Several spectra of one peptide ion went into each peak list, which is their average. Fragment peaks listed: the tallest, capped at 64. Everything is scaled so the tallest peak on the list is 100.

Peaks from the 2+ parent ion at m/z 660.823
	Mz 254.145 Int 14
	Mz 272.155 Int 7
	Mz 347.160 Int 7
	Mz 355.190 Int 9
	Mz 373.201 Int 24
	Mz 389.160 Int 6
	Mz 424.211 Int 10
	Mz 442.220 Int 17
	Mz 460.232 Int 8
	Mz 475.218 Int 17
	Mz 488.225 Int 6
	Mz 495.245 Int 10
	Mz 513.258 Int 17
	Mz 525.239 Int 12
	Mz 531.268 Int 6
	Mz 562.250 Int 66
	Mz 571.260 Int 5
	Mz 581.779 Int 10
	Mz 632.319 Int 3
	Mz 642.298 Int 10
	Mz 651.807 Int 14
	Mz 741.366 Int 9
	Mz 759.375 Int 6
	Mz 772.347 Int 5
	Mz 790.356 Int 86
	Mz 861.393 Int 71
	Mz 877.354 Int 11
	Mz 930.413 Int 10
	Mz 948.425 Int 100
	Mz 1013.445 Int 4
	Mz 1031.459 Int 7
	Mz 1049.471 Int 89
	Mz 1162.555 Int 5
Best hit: ASITSAEVSQDGR (secure)
Backbone bonds with an ion: 8 of 12
Peak assignments: 254.145: b3-H2O, 272.155: b3, 347.160: y3, 355.190: b4-H2O, 373.201: b4, 389.160: int. TSAE, 442.220: b5-H2O, 460.232: b5, 475.218: y4, 513.258: b6-H2O, 525.239: y10(2+), 531.268: b6, 562.250: y5, 581.779: y11(2+), 642.298: b7-H2O, 651.807: prec-H2O(2+), 741.366: b8-H2O, 759.375: b8, 772.347: y7-H2O, 790.356: y7, 861.393: y8, 930.413: y9-H2O, 948.425: y9, 1031.459: y10-H2O, 1049.471: y10, 1162.555: y11

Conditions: The biological material was derived from Zea mays. For these spectra the fragmentation method was CID.